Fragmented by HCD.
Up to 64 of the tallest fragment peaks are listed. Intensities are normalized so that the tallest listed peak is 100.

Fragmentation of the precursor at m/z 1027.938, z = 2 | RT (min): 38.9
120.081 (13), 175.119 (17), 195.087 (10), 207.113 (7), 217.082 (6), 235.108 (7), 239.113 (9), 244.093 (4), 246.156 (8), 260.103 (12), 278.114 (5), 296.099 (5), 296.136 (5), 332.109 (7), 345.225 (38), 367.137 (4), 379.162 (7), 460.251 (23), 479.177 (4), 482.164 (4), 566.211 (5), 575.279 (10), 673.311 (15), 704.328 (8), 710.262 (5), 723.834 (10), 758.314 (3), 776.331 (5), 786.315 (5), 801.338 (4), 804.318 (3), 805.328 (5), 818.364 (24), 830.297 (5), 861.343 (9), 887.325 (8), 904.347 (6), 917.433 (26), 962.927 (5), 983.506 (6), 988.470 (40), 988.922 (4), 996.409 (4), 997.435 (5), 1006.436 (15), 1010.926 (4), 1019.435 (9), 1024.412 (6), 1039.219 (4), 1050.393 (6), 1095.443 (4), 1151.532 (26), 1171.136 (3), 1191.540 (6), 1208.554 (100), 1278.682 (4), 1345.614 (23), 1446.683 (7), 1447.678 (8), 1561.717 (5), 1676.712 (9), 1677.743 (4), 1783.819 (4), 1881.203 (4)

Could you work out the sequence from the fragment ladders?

The 2+ precursor ion, m/z 1027.938, has neutral mass 2053.861 Da.

y ions read from the C-terminal end; the starting point is water plus a proton (19.018):
y1 175.119: +156.101 = R
y2 246.156: +71.037 = A
y3 345.225: +99.069 = V
y4 460.251: +115.026 = D
y5 575.279: +115.028 = D
y6 704.328: +129.049 = E
y7 818.364: +114.036 = N
y8 917.433: +99.069 = V
y9 988.470: +71.037 = A
y10 1151.532: +163.062 = Y
y11 1208.554: +57.022 = G
y12 1345.614: +137.060 = H
y(n) 1676.712: +331.098 = a gap of unknown composition
Subtracting the last y ion from MH+: 378.16 = a gap of unknown composition

b ladder, read from the N-terminal end, beginning with a proton (1.007):
b2 278.114: +277.107 = a gap (could be N + Y, in either order)
b3 379.162: +101.048 = T
b(n) 710.262: +331.100 = a gap of unknown composition
b(n) 904.347: +194.085 = a gap (could be G + H, in either order)

These steps get as far as [277.107 Da]T[331.100 Da]HGYAVNEDDVAR, leaving the gaps open.

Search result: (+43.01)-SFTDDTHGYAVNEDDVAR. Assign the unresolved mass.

277.107 = (+43.01)-SF (calculated 277.106)
331.100 = DDT (calculated 331.102)
The peptide's calculated mass is 2053.861 Da.

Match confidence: 99%
Ions assigned: 120.081 is imm. F | 175.119 is y1 | 195.087 is int HG | 207.113 is int YA-CO | 217.082 is int TD | 235.108 is int YA | 239.113 is int TH | 244.093 is int NE | 246.156 is y2 | 260.103 is b2-H2O | 278.114 is b2 | 296.136 is int THG | 332.109 is int TDD | 345.225 is y3 | 379.162 is b3 | 460.251 is y4 | 479.177 is int FTDD | 575.279 is y5 | 673.311 is y12^2 | 704.328 is y6 | 710.262 is b6 | 723.834 is y13^2 | 801.338 is y7-NH3 | 818.364 is y7 | 904.347 is b8 | 917.433 is y8 | 962.927 is y17^2 | 988.470 is y9 | 1019.435 is prec-NH3^2 | 1151.532 is y10 | 1208.554 is y11 | 1345.614 is y12 | 1676.712 is y15